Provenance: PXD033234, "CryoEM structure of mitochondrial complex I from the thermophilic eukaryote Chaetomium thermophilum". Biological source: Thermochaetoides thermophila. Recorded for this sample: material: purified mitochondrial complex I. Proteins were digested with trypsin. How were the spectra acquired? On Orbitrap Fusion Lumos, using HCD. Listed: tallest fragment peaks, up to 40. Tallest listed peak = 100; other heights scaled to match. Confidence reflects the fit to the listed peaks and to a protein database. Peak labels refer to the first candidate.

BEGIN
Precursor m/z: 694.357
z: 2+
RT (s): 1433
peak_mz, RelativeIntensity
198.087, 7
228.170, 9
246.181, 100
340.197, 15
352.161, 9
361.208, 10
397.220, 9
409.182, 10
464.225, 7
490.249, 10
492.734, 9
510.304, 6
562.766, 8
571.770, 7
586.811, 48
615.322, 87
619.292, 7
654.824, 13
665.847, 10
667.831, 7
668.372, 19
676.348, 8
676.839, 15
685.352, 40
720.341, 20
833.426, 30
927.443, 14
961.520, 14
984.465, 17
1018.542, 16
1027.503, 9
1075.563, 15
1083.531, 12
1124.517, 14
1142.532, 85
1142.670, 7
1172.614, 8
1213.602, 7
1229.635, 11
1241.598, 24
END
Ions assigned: 246.181: y2 | 361.208: y3 | 490.249: y4 | 619.292: y5 | 720.341: y6 | 833.426: y7 | 961.520: y8 | 1018.542: y9 | 1075.563: y10 | 1172.614: y11 | 586.811: y11 2+ | 1229.635: y12 | 615.322: y12 2+ | 665.847: y13 2+ | 668.372: b8 | 1027.503: b11 | 1142.532: b12 | 571.770: b12 2+ | 1241.598: b13 | 228.170: y2-H2O | 198.087: b3-H2O | 352.161: b5-H2O | 409.182: b6-H2O | 1124.517: b12-H2O | 562.766: b12-H2O 2+ | 1213.602: a13 | 685.352: p-H2O 2+ | 340.197: internal PGGK
Best candidate: GTGPGGKITEEDVK
Confidence in the match: confident, 99%
Mods: none; Molecular formula: C58H98N16O23; Share of listed intensity explained: 84%; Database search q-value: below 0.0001; Protein match: Dihydrolipoyllysine-residue acetyltransferase component of pyruvate dehydrogenase complex, mitochondrial (CTHT_0032020, G0S4X6); Protein positions: 198-211; Organism: Chaetomium thermophilum; Residues the ladder does not order: none